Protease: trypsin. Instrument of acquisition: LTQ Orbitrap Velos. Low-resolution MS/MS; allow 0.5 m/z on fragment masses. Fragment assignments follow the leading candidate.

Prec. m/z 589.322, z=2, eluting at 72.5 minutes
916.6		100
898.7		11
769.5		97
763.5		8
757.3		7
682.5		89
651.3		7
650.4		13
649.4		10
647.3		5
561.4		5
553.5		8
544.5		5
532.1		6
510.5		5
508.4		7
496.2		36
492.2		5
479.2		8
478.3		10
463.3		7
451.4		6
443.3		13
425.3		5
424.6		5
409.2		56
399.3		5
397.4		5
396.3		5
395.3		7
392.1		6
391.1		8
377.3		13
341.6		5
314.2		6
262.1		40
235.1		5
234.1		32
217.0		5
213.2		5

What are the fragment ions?
y6+ (682.5) | y7+ +S (769.5) | y8+ +F (916.6) | b3+ +NFF (409.2) | b4+ +S (496.2) | b3-H2O+ (391.1) | b4-H2O+ (478.3) | a2+ (234.1) | b2+ or y2+ (262.1) | b8-H2O+ or y8-H2O+ (898.7)

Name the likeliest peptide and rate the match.
NFFSPPIISR (99%)

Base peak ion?
m/z 916.6 = y8+; the last 8 residues (FSPPIISR), charge 1+.

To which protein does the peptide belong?
Coagulation factor V (F5, A0AC11E8K1), residues 2067 to 2076 (shared; other genes: 1).

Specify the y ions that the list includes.
y6, y7 and y8.

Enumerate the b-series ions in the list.
b3 and b4.